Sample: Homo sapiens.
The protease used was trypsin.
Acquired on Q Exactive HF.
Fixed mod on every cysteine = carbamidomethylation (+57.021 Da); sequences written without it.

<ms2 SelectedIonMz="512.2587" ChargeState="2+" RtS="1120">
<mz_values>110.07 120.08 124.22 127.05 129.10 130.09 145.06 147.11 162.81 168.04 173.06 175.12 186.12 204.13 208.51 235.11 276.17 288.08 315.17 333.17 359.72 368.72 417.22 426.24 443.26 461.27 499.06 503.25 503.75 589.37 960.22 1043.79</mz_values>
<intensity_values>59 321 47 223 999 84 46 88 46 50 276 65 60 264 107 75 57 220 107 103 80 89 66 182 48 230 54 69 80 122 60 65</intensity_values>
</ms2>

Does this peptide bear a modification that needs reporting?
No, none.

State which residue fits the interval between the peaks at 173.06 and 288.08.
The peaks are 115.02 apart, matching aspartate (D) with residue mass 115.03.

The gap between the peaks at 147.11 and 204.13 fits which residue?
The difference is 57.02, which corresponds to glycine (G), residue mass 57.02.

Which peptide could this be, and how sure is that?
#1 GDDFKKEGK [firm]

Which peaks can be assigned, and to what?
147.11 -> y1; 204.13 -> y2; 333.17 -> y3; 461.27 -> y4; 589.37 -> y5; 368.72 -> y6 2+; 426.24 -> y7 2+; 173.06 -> b2; 288.08 -> b3; 129.10 -> y1-H2O; 130.09 -> y1-NH3; 186.12 -> y2-H2O; 315.17 -> y3-H2O; 443.26 -> y4-H2O; 359.72 -> y6-H2O 2+; 417.22 -> y7-H2O 2+; 145.06 -> a2; 503.25 -> precursor-H2O 2+; 503.75 -> precursor-NH3 2+; 276.17 -> int(FK); 120.08 -> immonium F

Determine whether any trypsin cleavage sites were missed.
2; cleavage was missed after K5 and K6.